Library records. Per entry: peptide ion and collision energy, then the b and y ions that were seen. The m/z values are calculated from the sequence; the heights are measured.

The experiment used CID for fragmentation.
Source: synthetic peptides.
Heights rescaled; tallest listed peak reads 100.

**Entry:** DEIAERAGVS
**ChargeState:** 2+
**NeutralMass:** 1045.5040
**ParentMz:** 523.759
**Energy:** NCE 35
| Ion m/z | INTENSITY | label |
| ----- | ----- | ----- |
| 205.118 | 2 | y2 |
| 245.077 | 16 | b2 |
| 245.143 | 16 | y5^2+ |
| 262.140 | 2 | y3 |
| 333.177 | 4 | y4 |
| 345.182 | 1 | y7^2+ |
| 358.161 | 8 | b3 |
| 393.193 | 1 | b7^2+ |
| 401.725 | 12 | y8^2+ |
| 421.704 | 9 | b8^2+ |
| 429.198 | 8 | b4 |
| 466.246 | 2 | y9^2+ |
| 471.238 | 100 | b9^2+ |
| 489.278 | 8 | y5 |
| 558.241 | 4 | b5 |
| 618.321 | 17 | y6 |
| 689.358 | 37 | y7 |
| 714.342 | 8 | b6 |
| 785.379 | 8 | b7 |
| 802.442 | 17 | y8 |
| 842.400 | 16 | b8 |
| 931.484 | 1 | y9 |
| 941.469 | 7 | b9 |
END

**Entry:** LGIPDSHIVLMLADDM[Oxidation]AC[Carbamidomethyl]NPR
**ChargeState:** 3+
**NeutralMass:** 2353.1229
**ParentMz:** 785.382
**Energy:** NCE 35
| Ion m/z | INTENSITY | label |
| ----- | ----- | ----- |
| 272.172 | 18 | y2 |
| 284.197 | 2 | b3 |
| 381.250 | 1 | b4 |
| 382.663 | 1 | y6^2+ |
| 386.215 | 17 | y3 |
| 440.176 | 2 | y7^2+ |
| 496.277 | 3 | b5 |
| 523.306 | 4 | b10^2+ |
| 533.208 | 8 | y9^2+ |
| 546.245 | 21 | y4 |
| 583.309 | 7 | b6 |
| 588.826 | 18 | b11^2+ |
| 589.750 | 10 | y10^2+ |
| 617.282 | 14 | y5 |
| 645.368 | 16 | b12^2+ |
| 655.270 | 10 | y11^2+ |
| 680.886 | 17 | b13^2+ |
| 711.812 | 9 | y12^2+ |
| 720.367 | 8 | b7 |
| 738.400 | 14 | b14^2+ |
| 761.347 | 8 | y13^2+ |
| 764.318 | 26 | y6 |
| 795.913 | 1 | b15^2+ |
| 833.452 | 5 | b8 |
| 869.431 | 15 | b16^2+ |
| 879.345 | 10 | y7 |
| 886.418 | 2 | y15^2+ |
| 904.950 | 21 | b17^2+ |
| 932.520 | 8 | b9 |
| 984.965 | 48 | b18^2+ |
| 987.448 | 2 | y17^2+ |
| 994.372 | 25 | y8 |
| 1035.974 | 15 | y18^2+ |
| 1041.986 | 100 | b19^2+ |
| 1045.604 | 7 | b10 |
| 1065.409 | 18 | y9 |
| 1090.513 | 3 | b20^2+ |
| 1092.516 | 2 | y19^2+ |
| 1176.645 | 9 | b11 |
| 1178.493 | 4 | y10 |
| 1289.729 | 5 | b12 |
| 1309.533 | 2 | y11 |
| 1360.766 | 3 | b13 |
| 1475.793 | 1 | b14 |
| 1590.820 | 1 | b15 |
END

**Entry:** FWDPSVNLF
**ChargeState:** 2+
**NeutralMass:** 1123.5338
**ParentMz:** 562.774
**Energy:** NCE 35
| Ion m/z | INTENSITY | label |
| ----- | ----- | ----- |
| 166.086 | 24 | y1 |
| 279.170 | 18 | y2 |
| 334.155 | 8 | b2 |
| 393.213 | 87 | y3 |
| 449.182 | 61 | b3 |
| 492.282 | 51 | y4 |
| 546.235 | 24 | b4 |
| 633.267 | 6 | b5 |
| 676.366 | 59 | y6 |
| 732.335 | 100 | b6 |
| 791.393 | 1 | y7 |
| 846.378 | 27 | b7 |
| 959.462 | 74 | b8 |
END

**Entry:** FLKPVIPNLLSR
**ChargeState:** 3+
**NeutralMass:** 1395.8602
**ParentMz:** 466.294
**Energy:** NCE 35
| Ion m/z | INTENSITY | label |
| ----- | ----- | ----- |
| 175.119 | 1 | y1 |
| 195.131 | 1 | b3^2+ |
| 244.663 | 1 | y4^2+ |
| 261.160 | 3 | b2 |
| 262.151 | 3 | y2 |
| 293.192 | 1 | b5^2+ |
| 301.685 | 1 | y5^2+ |
| 350.211 | 100 | y6^2+ |
| 375.235 | 8 | y3 |
| 389.255 | 1 | b3 |
| 398.260 | 2 | b7^2+ |
| 406.753 | 1 | y7^2+ |
| 455.281 | 2 | b8^2+ |
| 456.287 | 1 | y8^2+ |
| 486.307 | 1 | b4 |
| 488.319 | 4 | y4 |
| 504.814 | 1 | y9^2+ |
| 511.823 | 7 | b9^2+ |
| 568.861 | 9 | y10^2+ |
| 585.376 | 7 | b5 |
| 602.362 | 3 | y5 |
| 625.403 | 1 | y11^2+ |
| 698.460 | 38 | b6 |
| 699.415 | 31 | y6 |
| 795.513 | 1 | b7 |
| 812.499 | 1 | y7 |
| 909.556 | 1 | b8 |
| 911.567 | 1 | y8 |
| 1008.620 | 1 | y9 |
| 1022.640 | 1 | b9 |
END

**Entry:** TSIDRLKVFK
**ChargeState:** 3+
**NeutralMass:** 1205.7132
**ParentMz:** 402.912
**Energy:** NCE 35
| Ion m/z | INTENSITY | label |
| ----- | ----- | ----- |
| 147.113 | 2 | y1 |
| 189.087 | 14 | b2 |
| 197.128 | 1 | y3^2+ |
| 261.176 | 1 | y4^2+ |
| 287.153 | 1 | b5^2+ |
| 294.181 | 2 | y2 |
| 302.171 | 1 | b3 |
| 317.718 | 1 | y5^2+ |
| 393.250 | 8 | y3 |
| 395.769 | 15 | y6^2+ |
| 407.743 | 1 | b7^2+ |
| 417.198 | 2 | b4 |
| 453.282 | 19 | y7^2+ |
| 457.277 | 4 | b8^2+ |
| 509.824 | 100 | y8^2+ |
| 521.345 | 2 | y4 |
| 530.811 | 5 | b9^2+ |
| 553.340 | 67 | y9^2+ |
| 573.299 | 1 | b5 |
| 634.429 | 1 | y5 |
| 686.383 | 1 | b6 |
| 814.478 | 1 | b7 |
| 905.557 | 1 | y7 |
| 913.547 | 1 | b8 |
END